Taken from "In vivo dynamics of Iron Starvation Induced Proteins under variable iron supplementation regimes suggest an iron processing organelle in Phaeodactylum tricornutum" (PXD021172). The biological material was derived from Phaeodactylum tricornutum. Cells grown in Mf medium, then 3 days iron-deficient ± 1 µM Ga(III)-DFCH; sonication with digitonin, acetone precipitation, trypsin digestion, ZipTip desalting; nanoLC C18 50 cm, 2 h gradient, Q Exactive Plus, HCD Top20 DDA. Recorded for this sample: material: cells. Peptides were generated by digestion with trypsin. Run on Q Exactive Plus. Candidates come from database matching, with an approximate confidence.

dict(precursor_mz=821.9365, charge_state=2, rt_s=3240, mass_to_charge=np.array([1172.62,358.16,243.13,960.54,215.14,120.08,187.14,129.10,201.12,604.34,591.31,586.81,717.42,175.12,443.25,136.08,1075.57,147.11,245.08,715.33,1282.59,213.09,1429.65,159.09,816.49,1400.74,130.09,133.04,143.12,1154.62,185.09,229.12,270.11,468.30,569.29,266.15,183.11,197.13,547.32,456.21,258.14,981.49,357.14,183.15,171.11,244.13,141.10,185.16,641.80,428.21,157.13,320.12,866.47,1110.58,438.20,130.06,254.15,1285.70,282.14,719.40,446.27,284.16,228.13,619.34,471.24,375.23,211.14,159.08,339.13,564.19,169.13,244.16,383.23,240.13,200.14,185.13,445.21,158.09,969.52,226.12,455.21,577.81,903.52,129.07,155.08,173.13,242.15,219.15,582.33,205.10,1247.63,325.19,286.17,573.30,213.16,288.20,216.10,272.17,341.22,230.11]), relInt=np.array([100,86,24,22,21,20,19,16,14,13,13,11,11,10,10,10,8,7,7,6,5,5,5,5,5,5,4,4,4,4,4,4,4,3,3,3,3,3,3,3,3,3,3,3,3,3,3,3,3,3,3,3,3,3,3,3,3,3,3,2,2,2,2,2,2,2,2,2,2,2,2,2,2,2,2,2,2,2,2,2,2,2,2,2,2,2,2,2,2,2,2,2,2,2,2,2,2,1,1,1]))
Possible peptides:
* IEDIPDGSVIGTASLR (0.99)
PTMs: none | Calculated monoisotopic mass: 1641.8574 Da | Bond coverage: 14 of 15 | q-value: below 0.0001 | Residues the ladder does not order: I1-E2
Peaks accounted for: y1 175.12, y2 288.20, y3 375.23, y4 446.27, y5 547.32, y6 604.34, y7 717.42, y8 816.49, y9 903.52, y10 960.54, y11 1075.57, y12 1172.62, y12^2 586.81, y13 1285.70, y14 1400.74, b2 243.13, b3 358.16, b4 471.24, y1-NH3 158.09, y12-H2O 1154.62, y12-H2O^2 577.81, a2 215.14, a4 443.25, internal IG-CO 143.12, internal GT 159.08, internal IG 171.11, internal SL-CO 173.13, internal SL-H2O 183.11, internal IP-CO 183.15, internal PD-CO 185.09, internal VI-CO 185.16, internal SL 201.12, internal IP 211.14, internal PD 213.09, internal VI 213.16, internal GSV-H2O 226.12, internal DI 229.12, internal GTA 230.11, internal GSV 244.13, internal ED 245.08, internal PDG 270.11, internal PDGS 357.14, internal EDIP 455.21, internal PDGSV 456.21, internal PDGSVI 569.29
Likely interfering peptide: TLFGDEDFKPFAEK (2+, m/z 822.40): y1 147.11, y5 591.31, y7 866.47, y8 981.49, y11 1282.59, y12 1429.65